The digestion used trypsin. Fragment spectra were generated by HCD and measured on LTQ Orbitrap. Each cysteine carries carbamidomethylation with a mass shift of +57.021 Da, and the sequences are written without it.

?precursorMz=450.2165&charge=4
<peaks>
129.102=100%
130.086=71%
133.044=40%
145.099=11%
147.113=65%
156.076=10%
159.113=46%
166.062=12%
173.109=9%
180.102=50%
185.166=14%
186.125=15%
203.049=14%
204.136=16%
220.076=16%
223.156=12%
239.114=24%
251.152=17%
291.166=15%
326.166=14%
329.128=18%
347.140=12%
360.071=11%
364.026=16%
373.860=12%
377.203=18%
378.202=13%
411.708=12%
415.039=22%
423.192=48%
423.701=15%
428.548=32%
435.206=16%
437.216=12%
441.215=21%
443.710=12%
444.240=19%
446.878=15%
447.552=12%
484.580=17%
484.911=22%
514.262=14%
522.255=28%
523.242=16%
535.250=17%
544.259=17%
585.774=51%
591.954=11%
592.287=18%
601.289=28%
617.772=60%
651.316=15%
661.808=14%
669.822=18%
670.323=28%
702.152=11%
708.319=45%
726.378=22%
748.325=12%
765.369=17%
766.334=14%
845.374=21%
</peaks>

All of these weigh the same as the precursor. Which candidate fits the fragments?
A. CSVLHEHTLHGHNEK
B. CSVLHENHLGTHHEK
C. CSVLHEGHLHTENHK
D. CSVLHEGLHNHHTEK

Best fit: D

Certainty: almost certain, 99%
Peak assignments: 129.102 [y1-H2O] | 130.086 [y1-NH3] | 147.113 [y1] | 180.102 [y3-H2O++] | 708.319 [b6-H2O] | 133.044 [a1] | 601.289 [y10++] | 670.323 [y11++ iso1] | 484.911 [y12+++ iso1] | 377.203 [y3] | 669.822 [y11++] | 329.128 [b3-H2O] | 592.287 [y10-H2O++] | 484.580 [y12+++] | 765.369 [y6] | 220.076 [a2] | 446.878 [y11+++] | 651.316 [y5] | 514.262 [y4] | 326.166 [y5++] | 347.140 [b3] | 748.325 [y6-NH3] | 437.216 [internal LHEG]